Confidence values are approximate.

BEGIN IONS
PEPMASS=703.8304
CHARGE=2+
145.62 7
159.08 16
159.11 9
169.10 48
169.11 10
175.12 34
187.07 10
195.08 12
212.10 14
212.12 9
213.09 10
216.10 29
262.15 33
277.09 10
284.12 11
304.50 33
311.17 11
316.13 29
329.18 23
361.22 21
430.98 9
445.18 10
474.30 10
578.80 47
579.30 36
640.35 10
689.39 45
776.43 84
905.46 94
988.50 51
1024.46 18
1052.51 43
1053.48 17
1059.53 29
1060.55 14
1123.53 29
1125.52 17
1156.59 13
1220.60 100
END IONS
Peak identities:
159.08 → a(2)+
169.10 → int PA
175.12 → y(1)+
187.07 → b(2)+
216.10 → int SQ
262.15 → y(2)+
277.09 → int M(ox)E
284.12 → b(3)+
311.17 → int SQI-H2O
316.13 → int PAM(ox)
329.18 → int SQI
361.22 → y(3)+
445.18 → int EPAM(ox)
474.30 → y(4)+
689.39 → y(6)+
776.43 → y(7)+
905.46 → y(8)+
988.50 → y(9)-CH4SO+
1052.51 → y(9)+
1059.53 → y(10)-CH4SO+
1123.53 → y(10)+
1156.59 → y(11)-CH4SO+
1220.60 → y(11)+
Possible identities:
  GEPAM(ox)ESSQIVSR (99%)
Modified residues: oxidation on M5
Bonds covered: 10 of 12
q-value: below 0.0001

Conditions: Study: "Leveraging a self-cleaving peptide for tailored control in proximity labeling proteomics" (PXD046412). Organism(s): Homo sapiens. Recorded for this sample: material: cells; extract: streptavidin pull-down of biotinylated proteins. The sample was digested using trypsin. Source instrument: Q Exactive HF. Processing: isotope clusters collapsed and converted to charge 1; other peaks left as measured.